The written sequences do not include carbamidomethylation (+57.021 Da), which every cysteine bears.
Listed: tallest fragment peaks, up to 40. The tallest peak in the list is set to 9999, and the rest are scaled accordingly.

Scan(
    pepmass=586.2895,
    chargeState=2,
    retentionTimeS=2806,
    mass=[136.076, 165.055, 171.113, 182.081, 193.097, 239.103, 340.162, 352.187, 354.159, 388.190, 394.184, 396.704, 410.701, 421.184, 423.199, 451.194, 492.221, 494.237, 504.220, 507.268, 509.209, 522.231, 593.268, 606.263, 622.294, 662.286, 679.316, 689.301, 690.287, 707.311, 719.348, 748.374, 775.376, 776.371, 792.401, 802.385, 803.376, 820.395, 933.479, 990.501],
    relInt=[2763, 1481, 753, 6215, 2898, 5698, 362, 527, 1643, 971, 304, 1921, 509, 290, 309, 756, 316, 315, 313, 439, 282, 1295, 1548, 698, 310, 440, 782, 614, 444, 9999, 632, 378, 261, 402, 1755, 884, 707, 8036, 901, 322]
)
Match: TPDHAANIIGY
Reliability: 99%
Other contenders: -
Modified residues: none
Elemental formula: C52H78N14O17
Monoisotopic mass: 1170.5669 Da
Error: -2.1 ppm
Intensity explained: 82%
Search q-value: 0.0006
Protein match: Serine-repeat antigen protein 6 (SERA6, Q9TY96)
Location: 807-817
Species: Plasmodium falciparum
Observed mass: 1170.564 Da
Order not fixed by the main ion series: T1-H4
Explained peaks: 136.076 -> immonium Y | 171.113 -> a2 | 182.081 -> y1 | 239.103 -> y2 | 352.187 -> y3 | 354.159 -> b7++ | 394.184 -> int. HAAN | 410.701 -> b8++ | 421.184 -> int. PDHA | 423.199 -> a4 | 451.194 -> b4 | 492.221 -> int. PDHAA | 494.237 -> a5 | 504.220 -> b5-H2O | 522.231 -> b5 | 593.268 -> b6 | 606.263 -> int. PDHAAN | 679.316 -> a7 | 689.301 -> b7-H2O | 690.287 -> b7-NH3 | 707.311 -> b7 | 792.401 -> a8 | 802.385 -> b8-H2O | 803.376 -> b8-NH3 | 820.395 -> b8 | 933.479 -> b9 | 990.501 -> b10

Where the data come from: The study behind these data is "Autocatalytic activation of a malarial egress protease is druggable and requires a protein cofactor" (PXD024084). Sample from Plasmodium falciparum 3D7. Sample details: material: schizonts (in human erythrocytes); extract: anti-HA immunoprecipitate, SDS-PAGE gel band; fraction: gel band H. Peptides were generated by digestion with trypsin. Peptides were fragmented with HCD and the spectra were recorded on Orbitrap Fusion Lumos.